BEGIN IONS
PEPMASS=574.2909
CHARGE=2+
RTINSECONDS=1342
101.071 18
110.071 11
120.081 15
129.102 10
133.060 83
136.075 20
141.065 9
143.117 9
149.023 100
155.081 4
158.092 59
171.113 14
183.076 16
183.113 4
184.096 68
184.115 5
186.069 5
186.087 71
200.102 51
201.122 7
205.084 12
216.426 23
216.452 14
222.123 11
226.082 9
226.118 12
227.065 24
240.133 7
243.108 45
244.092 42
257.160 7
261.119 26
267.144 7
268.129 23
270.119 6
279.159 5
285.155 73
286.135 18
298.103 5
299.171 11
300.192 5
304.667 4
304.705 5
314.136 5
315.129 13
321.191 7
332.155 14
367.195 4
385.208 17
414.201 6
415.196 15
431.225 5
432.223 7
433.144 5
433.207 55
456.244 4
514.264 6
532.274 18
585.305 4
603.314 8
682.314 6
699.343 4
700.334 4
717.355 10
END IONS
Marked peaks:
| m/z | ion |
|---|---|
| 133.060 | y1 |
| 261.119 | y2 |
| 332.155 | y3 |
| 431.225 | y4 |
| 186.087 | b2 |
| 285.155 | b3 |
| 432.223 | b4 |
| 717.355 | b6 |
| 243.108 | y2-18 |
| 244.092 | y2-17 |
| 315.129 | y3-17 |
| 414.201 | y4-17 |
| 267.144 | b3-18 |
| 268.129 | b3-17 |
| 415.196 | b4-17 |
| 699.343 | b6-18 |
| 700.334 | b6-17 |
| 158.092 | a2 |
| 257.160 | a3 |
| 143.117 | int AV-28 |
| 171.113 | int AV |
| 200.102 | int AQ |
| 299.171 | int VAQ |
| 385.208 | int GK[+100.0160]V |
| 433.207 | int FGK[+100.0160] |
| 456.244 | int GK[+100.0160]VA |
| 532.274 | int VFGK[+100.0160] |
| 101.071 | Q immonium |
| 120.081 | F immonium |
Candidate: NAVFGK[+100.0160]VAQN (confidence 0.90)
Formula: C50H78N14O17
Calculated monoisotopic mass: 1146.5669 Da
Precursor error: +0.3 ppm
Explained intensity: 61%
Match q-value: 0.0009
Source protein: Iron-sulfur clusters transporter ABCB7, mitochondrial (Abcb7, Q61102)

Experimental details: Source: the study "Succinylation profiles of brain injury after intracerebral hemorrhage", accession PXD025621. Biological source: Mus musculus. The sample: strain: C57BL/6; material: brain tissue; treatment: sham (saline injection); time: 3 days after surgery; extract: succinyllysine-enriched peptides. The digestion used trypsin. Fragmentation: HCD; instrument: Q Exactive HF.